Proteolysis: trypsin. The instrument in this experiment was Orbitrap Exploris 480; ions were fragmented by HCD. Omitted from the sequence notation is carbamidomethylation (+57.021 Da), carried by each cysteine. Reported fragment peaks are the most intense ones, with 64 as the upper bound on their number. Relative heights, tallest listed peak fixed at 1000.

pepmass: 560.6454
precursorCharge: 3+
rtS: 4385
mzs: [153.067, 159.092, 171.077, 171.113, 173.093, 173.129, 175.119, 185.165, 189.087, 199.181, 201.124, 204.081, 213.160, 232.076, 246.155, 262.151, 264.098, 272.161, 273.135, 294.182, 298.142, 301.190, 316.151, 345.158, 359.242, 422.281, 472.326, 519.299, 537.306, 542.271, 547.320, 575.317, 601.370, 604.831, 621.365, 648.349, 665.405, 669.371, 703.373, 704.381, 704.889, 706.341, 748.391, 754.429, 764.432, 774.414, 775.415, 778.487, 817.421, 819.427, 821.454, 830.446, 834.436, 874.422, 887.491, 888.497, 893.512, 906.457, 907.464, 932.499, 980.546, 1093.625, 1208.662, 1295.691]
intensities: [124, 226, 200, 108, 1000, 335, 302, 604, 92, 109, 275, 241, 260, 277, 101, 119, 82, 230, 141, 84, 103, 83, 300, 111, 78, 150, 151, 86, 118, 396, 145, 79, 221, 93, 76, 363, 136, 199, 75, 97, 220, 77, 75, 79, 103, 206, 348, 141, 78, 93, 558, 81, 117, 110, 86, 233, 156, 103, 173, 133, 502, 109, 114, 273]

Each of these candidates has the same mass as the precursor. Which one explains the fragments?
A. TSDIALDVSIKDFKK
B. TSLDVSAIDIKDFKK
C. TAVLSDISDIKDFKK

Choose C, TAVLSDISDIKDFKK. Matched b and y ion counts: 6 for A, 7 for B and 17 for C.

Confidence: almost certain
Peak assignments:
173.093 b2
272.161 b3
298.142 int LSD-H2O
316.151 int LSD
422.281 y3
519.299 y4-H2O
537.306 y4
547.320 y9^2+
604.831 y10^2+
648.349 y11^2+
665.405 y5
703.373 b13^2+
704.889 y12^2+
754.429 y13^2+
778.487 y6
893.512 y7
980.546 y8
1093.625 y9
1208.662 y10
1295.691 y11